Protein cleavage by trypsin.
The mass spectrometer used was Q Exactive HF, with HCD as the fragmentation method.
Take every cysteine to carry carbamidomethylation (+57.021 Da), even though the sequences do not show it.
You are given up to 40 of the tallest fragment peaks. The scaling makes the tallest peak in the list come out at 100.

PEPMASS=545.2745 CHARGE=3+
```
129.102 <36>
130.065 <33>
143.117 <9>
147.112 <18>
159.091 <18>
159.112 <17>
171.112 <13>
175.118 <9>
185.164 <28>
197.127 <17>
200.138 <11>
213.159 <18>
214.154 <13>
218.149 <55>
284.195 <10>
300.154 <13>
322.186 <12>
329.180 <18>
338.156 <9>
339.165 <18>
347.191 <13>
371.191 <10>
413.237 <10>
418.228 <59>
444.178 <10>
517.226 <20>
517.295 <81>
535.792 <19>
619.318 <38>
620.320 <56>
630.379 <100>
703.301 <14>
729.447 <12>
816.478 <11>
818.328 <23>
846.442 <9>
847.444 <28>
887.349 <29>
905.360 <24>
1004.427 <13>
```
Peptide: DGKTDWDSVIVAEAK, probability 0.99
PTMs: none | Chemical formula: C71H112N18O26 | Precursor mass error: +1.3 ppm | Intensity explained: 71% | Precursor neutral mass: 1632.802 Da
What each peak is: 147.112 [y1] | 218.149 [y2] | 347.191 [y3] | 418.228 [y4] | 517.295 [y5] | 630.379 [y6] | 729.447 [y7] | 816.478 [y8] | 517.226 [b5] | 703.301 [b6] | 818.328 [b7] | 905.360 [b8] | 1004.427 [b9] | 129.102 [y1-H2O] | 200.138 [y2-H2O] | 329.180 [y3-H2O] | 887.349 [b8-H2O] | 444.178 [b8-H2O^2] | 143.117 [internal VA-CO] | 171.112 [internal VA] | 185.164 [internal VI-CO] | 213.159 [internal VI] | 284.195 [internal IVA] | 300.154 [internal VAE] | 371.191 [internal VAEA] | 413.237 [internal IVAE] | 159.091 [Imm-W]